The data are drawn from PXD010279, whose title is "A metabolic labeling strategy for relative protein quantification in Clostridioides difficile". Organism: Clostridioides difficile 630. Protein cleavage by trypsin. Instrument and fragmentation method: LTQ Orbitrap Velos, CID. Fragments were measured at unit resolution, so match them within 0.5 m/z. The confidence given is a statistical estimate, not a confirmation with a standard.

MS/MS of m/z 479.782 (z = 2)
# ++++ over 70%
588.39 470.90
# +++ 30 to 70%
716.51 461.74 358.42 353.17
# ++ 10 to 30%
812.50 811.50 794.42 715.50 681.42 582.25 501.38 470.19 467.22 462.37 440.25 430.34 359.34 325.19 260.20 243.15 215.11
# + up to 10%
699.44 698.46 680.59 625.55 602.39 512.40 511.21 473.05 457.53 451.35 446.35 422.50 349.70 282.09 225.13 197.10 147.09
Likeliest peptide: EIGASAAVLK 99%
PTMs: none; Molecular formula: C42H75N11O14; Theoretical neutral mass: 957.5495 Da; Share of listed intensity explained: 67%; Bond coverage: 7 of 9; Source protein: Probable butyrate kinase (buk, Q18CK3); Location: 287-296; Organism: Clostridioides difficile; Measured neutral mass: 957.549 Da; Order taken from the database: E1-I2, G3-A4
Identified fragments: [(147.09, "y1"), (215.11, "a2"), (225.13, "b2-18"), (243.15, "b2"), (260.20, "y2"), (282.09, "b3-18"), (349.70, "y8-18(2+)"), (353.17, "b4-18"), (359.34, "y3"), (430.34, "y4"), (440.25, "b5-18"), (470.90, "precursor-18(2+)"), (501.38, "y5"), (511.21, "b6-18"), (582.25, "b7-18"), (588.39, "y6"), (681.42, "b8-18"), (698.46, "y8-18"), (716.51, "y8"), (794.42, "b9-18"), (811.50, "y9-18")]